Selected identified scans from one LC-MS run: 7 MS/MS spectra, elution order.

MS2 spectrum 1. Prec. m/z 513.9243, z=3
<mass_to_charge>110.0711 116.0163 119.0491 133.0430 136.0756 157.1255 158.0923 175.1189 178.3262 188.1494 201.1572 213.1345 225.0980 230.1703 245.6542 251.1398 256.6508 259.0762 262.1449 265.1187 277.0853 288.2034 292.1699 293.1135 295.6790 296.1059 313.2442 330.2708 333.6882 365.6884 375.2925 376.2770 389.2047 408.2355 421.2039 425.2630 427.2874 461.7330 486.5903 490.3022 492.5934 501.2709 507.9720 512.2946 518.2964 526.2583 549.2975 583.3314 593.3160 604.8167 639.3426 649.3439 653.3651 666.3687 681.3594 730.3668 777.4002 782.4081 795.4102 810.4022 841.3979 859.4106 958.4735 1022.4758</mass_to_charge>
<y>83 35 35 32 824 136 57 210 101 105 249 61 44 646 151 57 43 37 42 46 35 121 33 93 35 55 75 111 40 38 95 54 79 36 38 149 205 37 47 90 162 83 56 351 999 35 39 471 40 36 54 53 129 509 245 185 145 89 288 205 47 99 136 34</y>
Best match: K(+229.16)C(+57.02)YEM(+15.99)ASHLR
ID confidence: 0.98
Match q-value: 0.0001 | Taxon: Homo sapiens
Matched peaks: y1 = 175.1189; y2 = 288.2034; y3 = 425.2630; y3 2+ = 213.1345; y4 = 512.2946; y4 2+ = 256.6508; y5 = 583.3314; y5 2+ = 292.1699; y6 = 730.3668; y6 2+ = 365.6884; y7 = 859.4106; y8 = 1022.4758; b2 = 518.2964; b3 = 681.3594; b4 = 810.4022; y1-NH3 = 158.0923; y3-NH3 = 408.2355; y6-CH4SO = 666.3687; y6-CH4SO 2+ = 333.6882; y7-CH4SO = 795.4102; y7-H2O = 841.3979; y7-H2O 2+ = 421.2039; y8-CH4SO = 958.4735; b2-NH3 = 501.2709; b2-NH3 2+ = 251.1398; a1 = 330.2708; a2 = 490.3022; a3 = 653.3651; a4 = 782.4081; prec-CH4SO 3+ = 492.5934; internal SH = 225.0980; internal EM(+15.99)-H2O = 259.0762; internal YE-CO = 265.1187; internal EM(+15.99) = 277.0853; internal YE = 293.1135; H immonium = 110.0711; C(cam) immonium = 133.0430; Y immonium = 136.0756; cleaved tag = 230.1703

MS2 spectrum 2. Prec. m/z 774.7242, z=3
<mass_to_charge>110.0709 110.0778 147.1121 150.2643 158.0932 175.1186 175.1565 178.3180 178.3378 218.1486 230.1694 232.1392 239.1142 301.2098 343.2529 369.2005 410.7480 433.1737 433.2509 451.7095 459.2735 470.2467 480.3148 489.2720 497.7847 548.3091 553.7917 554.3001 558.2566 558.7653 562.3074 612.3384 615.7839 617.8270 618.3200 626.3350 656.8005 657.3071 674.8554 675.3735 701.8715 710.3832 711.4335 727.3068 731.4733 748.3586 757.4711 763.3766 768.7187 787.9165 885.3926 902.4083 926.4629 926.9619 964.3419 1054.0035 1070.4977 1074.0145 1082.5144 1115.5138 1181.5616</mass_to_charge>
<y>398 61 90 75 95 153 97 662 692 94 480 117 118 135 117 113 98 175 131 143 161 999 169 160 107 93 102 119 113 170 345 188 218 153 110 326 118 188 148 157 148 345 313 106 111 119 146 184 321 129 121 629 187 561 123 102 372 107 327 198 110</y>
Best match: (+229.16)-ASALRHEEQPAPGYDTHGR with an M+1 precursor
ID confidence: 0.99
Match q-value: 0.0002 | Taxon: Homo sapiens
Matched peaks: y1 = 175.1186; y2 = 232.1392; y3 = 369.2005; y4 = 470.2467; y8 = 902.4083; y8 2+ = 451.7095; y10 = 1070.4977; b1 = 301.2098; b3 = 459.2735; b7 2+ = 497.7847; b8 2+ = 562.3074; b9 2+ = 626.3350; b10 2+ = 674.8554; b11 2+ = 710.3832; b15 2+ = 926.4629; b18 2+ = 1074.0145; y1-NH3 = 158.0932; y8-NH3 = 885.3926; b5-NH3 = 711.4335; b7-NH3 2+ = 489.2720; b8-NH3 2+ = 553.7917; b9-NH3 2+ = 617.8270; b11-NH3 2+ = 701.8715; prec-NH3 3+ = 768.7187; internal TH = 239.1142; internal PGYD = 433.1737; H immonium = 110.0709; cleaved tag = 230.1694; b15 2+ 13C = 926.9619

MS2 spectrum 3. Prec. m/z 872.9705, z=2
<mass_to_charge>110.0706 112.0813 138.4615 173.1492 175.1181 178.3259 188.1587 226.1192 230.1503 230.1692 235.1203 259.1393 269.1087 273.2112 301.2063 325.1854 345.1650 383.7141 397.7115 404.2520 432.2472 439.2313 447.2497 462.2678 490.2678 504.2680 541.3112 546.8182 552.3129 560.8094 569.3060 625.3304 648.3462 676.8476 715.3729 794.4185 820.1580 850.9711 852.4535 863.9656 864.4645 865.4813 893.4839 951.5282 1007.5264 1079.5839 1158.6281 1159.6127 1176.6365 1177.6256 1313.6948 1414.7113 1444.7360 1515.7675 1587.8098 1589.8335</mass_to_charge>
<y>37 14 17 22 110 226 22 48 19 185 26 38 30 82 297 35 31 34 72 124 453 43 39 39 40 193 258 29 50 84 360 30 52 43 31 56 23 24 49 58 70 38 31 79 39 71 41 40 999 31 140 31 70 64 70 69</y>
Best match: (+229.16)-AMHPQVNIYSVTR
ID confidence: 0.99
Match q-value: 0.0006 | Taxon: Homo sapiens
Matched peaks: y1 = 175.1181; y4 = 462.2678; y5 = 625.3304; y7 = 852.4535; y8 = 951.5282; y9 = 1079.5839; y10 = 1176.6365; y11 = 1313.6948; y12 = 1444.7360; b1 = 301.2063; b2 = 432.2472; b3 = 569.3060; b5 = 794.4185; b6 = 893.4839; b6 2+ = 447.2497; b7 = 1007.5264; b7 2+ = 504.2680; b8 2+ = 560.8094; y2-NH3 = 259.1393; y10-H2O = 1158.6281; y10-NH3 = 1159.6127; b4-H2O = 648.3462; b10-H2O 2+ = 676.8476; a1 = 273.2112; a2 = 404.2520; a3 = 541.3112; prec-H2O 2+ = 863.9656; prec-NH3 2+ = 864.4645; internal PQ = 226.1192; internal HP = 235.1203; internal MH = 269.1087; internal PQV = 325.1854; internal PQVN = 439.2313; internal VNIY = 490.2678; internal PQVNI = 552.3129; internal PQVNIY = 715.3729; H immonium = 110.0706; cleaved tag = 230.1692

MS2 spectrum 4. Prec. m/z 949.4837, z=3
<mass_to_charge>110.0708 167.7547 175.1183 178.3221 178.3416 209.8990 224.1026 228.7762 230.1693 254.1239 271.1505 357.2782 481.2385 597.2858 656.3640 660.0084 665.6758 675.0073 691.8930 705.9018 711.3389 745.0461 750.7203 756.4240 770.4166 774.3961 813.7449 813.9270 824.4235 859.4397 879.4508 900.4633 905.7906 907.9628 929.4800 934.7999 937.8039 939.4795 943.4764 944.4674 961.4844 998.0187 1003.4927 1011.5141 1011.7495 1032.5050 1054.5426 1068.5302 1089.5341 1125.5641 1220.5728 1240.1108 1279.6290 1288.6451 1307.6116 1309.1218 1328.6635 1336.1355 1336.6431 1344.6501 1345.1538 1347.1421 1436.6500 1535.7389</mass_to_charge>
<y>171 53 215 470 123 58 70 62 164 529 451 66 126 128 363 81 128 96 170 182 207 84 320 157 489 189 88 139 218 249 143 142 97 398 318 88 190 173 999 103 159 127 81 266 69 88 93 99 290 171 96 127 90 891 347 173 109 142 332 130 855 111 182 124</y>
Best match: NRPGSALEK(+229.16)EVESMGAHLNAYSTR
ID confidence: 0.99
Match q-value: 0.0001 | Taxon: Homo sapiens
Matched peaks: y1 = 175.1183; y5 = 597.2858; y6 = 711.3389; y7 = 824.4235; y8 = 961.4844; y8 2+ = 481.2385; y9 = 1032.5050; y10 = 1089.5341; y11 = 1220.5728; y12 = 1307.6116; y13 = 1436.6500; y14 = 1535.7389; y16 2+ = 1011.5141; y21 2+ = 1240.1108; y22 2+ = 1288.6451; b2 = 271.1505; b10 2+ = 656.3640; b11 2+ = 705.9018; b12 2+ = 770.4166; b13 2+ = 813.9270; b14 2+ = 879.4508; b15 2+ = 907.9628; b16 2+ = 943.4764; b19 2+ = 1125.5641; b23 2+ = 1336.6431; y8-NH3 = 944.4674; y22-H2O 2+ = 1279.6290; b2-NH3 = 254.1239; b17-NH3 2+ = 1003.4927; H immonium = 110.0708; cleaved tag = 230.1693

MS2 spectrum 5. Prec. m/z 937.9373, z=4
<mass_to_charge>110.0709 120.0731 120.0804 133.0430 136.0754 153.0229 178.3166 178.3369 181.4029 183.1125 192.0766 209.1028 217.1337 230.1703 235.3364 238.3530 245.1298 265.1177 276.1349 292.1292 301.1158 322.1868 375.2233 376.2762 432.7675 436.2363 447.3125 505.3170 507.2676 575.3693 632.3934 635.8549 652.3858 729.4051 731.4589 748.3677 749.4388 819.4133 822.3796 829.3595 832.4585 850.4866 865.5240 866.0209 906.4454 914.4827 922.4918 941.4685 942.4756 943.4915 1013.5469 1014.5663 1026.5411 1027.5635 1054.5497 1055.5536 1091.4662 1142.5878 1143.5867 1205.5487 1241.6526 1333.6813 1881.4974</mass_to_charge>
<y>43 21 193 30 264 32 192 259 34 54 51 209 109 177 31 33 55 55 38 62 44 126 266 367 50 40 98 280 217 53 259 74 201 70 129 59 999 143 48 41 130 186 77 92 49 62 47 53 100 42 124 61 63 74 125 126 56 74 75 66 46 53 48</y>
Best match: AHIANPSGASTEC(+57.02)FVTDNADGTYQVEYTPFEK(+229.16)
ID confidence: 0.90
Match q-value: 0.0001 | Taxon: Homo sapiens
Matched peaks: y1 = 376.2762; y2 = 505.3170; y3 = 652.3858; y4 = 749.4388; y4 2+ = 375.2233; y5 = 850.4866; y6 = 1013.5469; y7 = 1142.5878; y8 = 1241.6526; b2 = 209.1028; b3 = 322.1868; b5 = 507.2676; b8 = 748.3677; b9 = 819.4133; b10 = 906.4454; b16 2+ = 822.3796; b5-H2O 2+ = 245.1298; internal TY = 265.1177; internal YQ = 292.1292; internal DNA = 301.1158; H immonium = 110.0709; F immonium = 120.0804; C(cam) immonium = 133.0430; Y immonium = 136.0754; cleaved tag = 230.1703; y7 13C = 1143.5867

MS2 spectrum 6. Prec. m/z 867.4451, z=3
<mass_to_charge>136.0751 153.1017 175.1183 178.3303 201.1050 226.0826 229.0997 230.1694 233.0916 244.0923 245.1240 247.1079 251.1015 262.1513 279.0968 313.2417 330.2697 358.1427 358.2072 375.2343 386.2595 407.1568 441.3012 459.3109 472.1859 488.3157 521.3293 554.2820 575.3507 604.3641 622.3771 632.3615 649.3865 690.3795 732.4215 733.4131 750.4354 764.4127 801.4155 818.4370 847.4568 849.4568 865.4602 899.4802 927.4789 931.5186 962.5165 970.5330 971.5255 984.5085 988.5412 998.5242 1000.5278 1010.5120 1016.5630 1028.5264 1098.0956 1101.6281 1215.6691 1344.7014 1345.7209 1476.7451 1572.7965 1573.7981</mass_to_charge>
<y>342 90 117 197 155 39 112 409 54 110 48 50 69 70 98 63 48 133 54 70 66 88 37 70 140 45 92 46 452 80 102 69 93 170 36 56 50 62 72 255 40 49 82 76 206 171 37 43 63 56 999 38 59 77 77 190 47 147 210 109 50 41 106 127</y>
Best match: YDQYK(+229.16)TPMENIGLQDSLLSR
ID confidence: 0.99
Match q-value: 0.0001 | Taxon: Homo sapiens
Matched peaks: y1 = 175.1183; y2 = 262.1513; y3 = 375.2343; y4 = 488.3157; y5 = 575.3507; y6 = 690.3795; y7 = 818.4370; y8 = 931.5186; y9 = 988.5412; y10 = 1101.6281; y11 = 1215.6691; y12 = 1344.7014; y14 = 1572.7965; b2 = 279.0968; b3 = 407.1568; b5 = 927.4789; b6 = 1028.5264; y2-NH3 = 245.1240; y3-NH3 = 358.2072; y7-NH3 = 801.4155; y9-H2O = 970.5330; y9-NH3 = 971.5255; b6-H2O = 1010.5120; b7-H2O 2+ = 554.2820; a2 = 251.1015; a5 = 899.4802; a6 = 1000.5278; internal PM-CO = 201.1050; internal PM = 229.0997; internal DQ = 244.0923; internal PME = 358.1427; internal K(+229.16)T-H2O = 441.3012; internal K(+229.16)T = 459.3109; internal PMEN = 472.1859; internal YK(+229.16) = 521.3293; internal YK(+229.16)T-H2O = 604.3641; internal YK(+229.16)T = 622.3771; internal QYK(+229.16) = 649.3865; internal QYK(+229.16)T = 750.4354; internal DQYK(+229.16) = 764.4127; Y immonium = 136.0751; cleaved tag = 230.1694; y14 13C = 1573.7981

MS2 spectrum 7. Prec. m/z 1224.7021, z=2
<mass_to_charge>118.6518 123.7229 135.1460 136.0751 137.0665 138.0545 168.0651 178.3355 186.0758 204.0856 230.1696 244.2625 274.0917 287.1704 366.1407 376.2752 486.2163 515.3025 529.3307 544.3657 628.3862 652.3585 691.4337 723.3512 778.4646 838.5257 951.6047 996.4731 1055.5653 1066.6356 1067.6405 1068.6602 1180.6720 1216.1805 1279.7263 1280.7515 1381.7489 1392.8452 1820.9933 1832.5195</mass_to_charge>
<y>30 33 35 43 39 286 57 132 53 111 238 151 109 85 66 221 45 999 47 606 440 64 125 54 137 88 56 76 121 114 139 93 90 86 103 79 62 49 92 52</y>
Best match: (+229.16)-GLDIPLLDNVINYSFPAK(+229.16) with an M+1 precursor
ID confidence: 0.99
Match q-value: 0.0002 | Taxon: Homo sapiens
Matched peaks: y1 = 376.2752; y3 = 544.3657; y4 = 691.4337; y5 = 778.4646; y7 = 1055.5653; y10 = 1381.7489; b3 = 515.3025; b4 = 628.3862; b6 = 838.5257; b7 = 951.6047; b8 = 1066.6356; b9 = 1180.6720; b11 = 1392.8452; Y immonium = 136.0751; cleaved tag = 230.1696; b8 13C = 1067.6405

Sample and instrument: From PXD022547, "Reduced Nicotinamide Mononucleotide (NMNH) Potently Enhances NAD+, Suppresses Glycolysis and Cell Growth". Sampled organism(s): Homo sapiens. The study tests whether reduced nicotinamide mononucleotide (NMNH) raises NAD+ and NADH more strongly than NMN and how it affects glycolysis, the TCA cycle and cell growth. Proteomics of human cultured cells treated with NMNH or control used TMT sixplex labelling, so each run holds a mix of conditions, apparently split into HPLC fractions. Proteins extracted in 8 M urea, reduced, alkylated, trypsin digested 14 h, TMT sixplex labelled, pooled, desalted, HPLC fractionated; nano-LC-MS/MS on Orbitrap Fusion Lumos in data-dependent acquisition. The sample: material: cultured cells. Digestion protease: trypsin. MS instrument: Orbitrap Fusion Lumos | fragmentation: HCD.